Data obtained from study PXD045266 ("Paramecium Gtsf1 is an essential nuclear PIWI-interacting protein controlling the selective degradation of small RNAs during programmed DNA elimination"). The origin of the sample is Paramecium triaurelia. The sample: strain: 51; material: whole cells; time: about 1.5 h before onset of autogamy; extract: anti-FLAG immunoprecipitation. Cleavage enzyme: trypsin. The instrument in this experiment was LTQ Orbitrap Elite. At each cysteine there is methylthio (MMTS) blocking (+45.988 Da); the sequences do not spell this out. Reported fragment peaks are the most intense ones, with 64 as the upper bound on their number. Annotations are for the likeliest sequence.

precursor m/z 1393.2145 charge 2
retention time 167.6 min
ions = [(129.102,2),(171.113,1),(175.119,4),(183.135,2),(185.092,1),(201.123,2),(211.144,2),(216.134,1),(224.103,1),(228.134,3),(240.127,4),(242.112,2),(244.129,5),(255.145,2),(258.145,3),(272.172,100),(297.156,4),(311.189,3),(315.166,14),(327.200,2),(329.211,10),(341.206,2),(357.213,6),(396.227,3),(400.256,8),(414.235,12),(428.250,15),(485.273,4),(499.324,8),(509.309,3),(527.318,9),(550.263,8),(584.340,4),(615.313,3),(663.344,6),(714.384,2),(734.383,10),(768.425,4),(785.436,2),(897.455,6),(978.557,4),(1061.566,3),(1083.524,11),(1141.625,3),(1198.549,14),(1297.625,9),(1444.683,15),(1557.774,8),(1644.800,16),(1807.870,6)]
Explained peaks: internal VA 171.113, y1 175.119, internal PS 185.092, b2 201.123, internal PL 211.144, internal GPS-18 224.103, internal GVA 228.134, internal GPS 242.112, internal SGV 244.129, y2-17 255.145, b3 258.145, y2 272.172, internal SGVA 315.166, internal GVAV 327.200, b4 357.213, a5 400.256, b5 428.250, a6 499.324, b6-18 509.309, b6 527.318, y4 550.263, b7 584.340, y5 663.344, y6 734.383, b9 768.425, b11 978.557, y8 1083.524, b12 1141.625, y9 1198.549, y10 1297.625, y11 1444.683, y12 1557.774, y13 1644.800, y14 1807.870
Possible peptides:
* LSGVAVGPSPLYSLFVDWYAIYDPR - 0.99
PTMs: none
Explained intensity: 83%
Cleavages seen: 19 of 24
Measured neutral mass: 2784.414 Da